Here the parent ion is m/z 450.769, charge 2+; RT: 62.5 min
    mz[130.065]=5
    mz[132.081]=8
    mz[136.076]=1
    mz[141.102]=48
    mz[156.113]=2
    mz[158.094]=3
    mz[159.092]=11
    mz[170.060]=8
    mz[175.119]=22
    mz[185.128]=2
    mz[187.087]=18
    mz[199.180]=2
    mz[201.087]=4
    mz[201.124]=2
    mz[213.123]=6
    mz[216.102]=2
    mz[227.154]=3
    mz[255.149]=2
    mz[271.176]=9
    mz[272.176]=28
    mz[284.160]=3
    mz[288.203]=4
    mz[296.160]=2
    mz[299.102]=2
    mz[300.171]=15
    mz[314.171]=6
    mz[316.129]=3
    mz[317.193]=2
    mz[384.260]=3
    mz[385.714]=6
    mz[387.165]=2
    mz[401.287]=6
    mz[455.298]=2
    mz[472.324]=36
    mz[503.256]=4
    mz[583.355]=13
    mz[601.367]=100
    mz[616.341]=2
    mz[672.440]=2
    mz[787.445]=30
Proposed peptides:
  LWEALLR - high
Modified residues: none | Theoretical neutral mass: 899.5229 Da | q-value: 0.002 | Measured neutral mass: 899.523 Da | Order not shown by the fragments: none
Explained peaks: y1-NH3 158.09 | immonium W 159.09 | y1 175.12 | internal AL 185.13 | internal EA 201.09 | y2-NH3 271.18 | a2 272.18 | y2 288.20 | internal EAL-H2O 296.16 | b2 300.17 | internal EAL 314.17 | internal WE 316.13 | y3-NH3 384.26 | y6-NH3^2 385.71 | internal WEA 387.17 | y3 401.29 | y4-NH3 455.30 | y4 472.32 | y5-H2O 583.36 | y5 601.37 | y6 787.45

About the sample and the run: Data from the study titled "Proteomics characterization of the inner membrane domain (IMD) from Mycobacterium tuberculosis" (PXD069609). The sample was sourced from Mycobacterium tuberculosis TBR27. Conditions of this sample: material: inner membrane domain fraction; medium: Middlebrook 7H9 with OADC. Digestion of the proteins employed trypsin. Which instrument? Q Exactive.